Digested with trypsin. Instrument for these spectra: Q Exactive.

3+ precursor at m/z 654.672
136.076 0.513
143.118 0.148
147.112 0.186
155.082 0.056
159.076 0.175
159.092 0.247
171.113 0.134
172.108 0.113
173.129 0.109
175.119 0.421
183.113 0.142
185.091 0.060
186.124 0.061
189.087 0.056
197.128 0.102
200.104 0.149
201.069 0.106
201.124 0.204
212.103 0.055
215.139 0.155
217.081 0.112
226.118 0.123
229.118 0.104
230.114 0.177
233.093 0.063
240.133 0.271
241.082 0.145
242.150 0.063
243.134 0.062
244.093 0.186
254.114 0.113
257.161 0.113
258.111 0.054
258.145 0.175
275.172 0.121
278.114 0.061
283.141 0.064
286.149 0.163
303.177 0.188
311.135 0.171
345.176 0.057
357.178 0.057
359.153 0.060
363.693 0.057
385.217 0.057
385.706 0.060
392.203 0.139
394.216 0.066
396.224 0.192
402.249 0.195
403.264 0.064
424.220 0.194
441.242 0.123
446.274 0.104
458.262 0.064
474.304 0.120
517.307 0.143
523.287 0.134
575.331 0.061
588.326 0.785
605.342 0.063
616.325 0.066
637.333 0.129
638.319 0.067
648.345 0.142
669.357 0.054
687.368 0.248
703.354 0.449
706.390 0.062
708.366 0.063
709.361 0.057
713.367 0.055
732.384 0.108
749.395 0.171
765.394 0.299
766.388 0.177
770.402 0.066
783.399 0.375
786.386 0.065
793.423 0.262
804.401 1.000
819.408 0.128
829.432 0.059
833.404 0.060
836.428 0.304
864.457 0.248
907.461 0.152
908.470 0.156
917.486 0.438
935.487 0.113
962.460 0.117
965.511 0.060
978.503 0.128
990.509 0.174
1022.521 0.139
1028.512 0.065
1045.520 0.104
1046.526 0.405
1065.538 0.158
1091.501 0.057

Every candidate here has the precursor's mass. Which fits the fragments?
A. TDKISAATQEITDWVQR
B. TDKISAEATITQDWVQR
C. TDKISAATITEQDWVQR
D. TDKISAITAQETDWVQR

A: TDKISAATQEITDWVQR. The matched b and y ions number 16 for A, 10 for B, 12 for C and 11 for D.

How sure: very strong
Fragment matches: 175.119 (y1), 303.177 (y2), 402.249 (y3), 588.326 (y4), 703.354 (y5), 804.401 (y6), 917.486 (y7), 1046.526 (y8), 638.319 (y10++), 709.361 (y12++), 217.081 (b2), 345.176 (b3), 458.262 (b4), 616.325 (b6), 687.368 (b7), 1045.520 (b10), 286.149 (y2-NH3), 385.217 (y3-NH3), 786.386 (y6-H2O), 1028.512 (y8-H2O), 864.457 (y15-H2O++), 669.357 (b7-H2O), 770.402 (b8-H2O), 385.706 (b8-H2O++), 189.087 (a2), 212.103 (int SAA-H2O), 230.114 (int SAA), 159.092 (imm(W))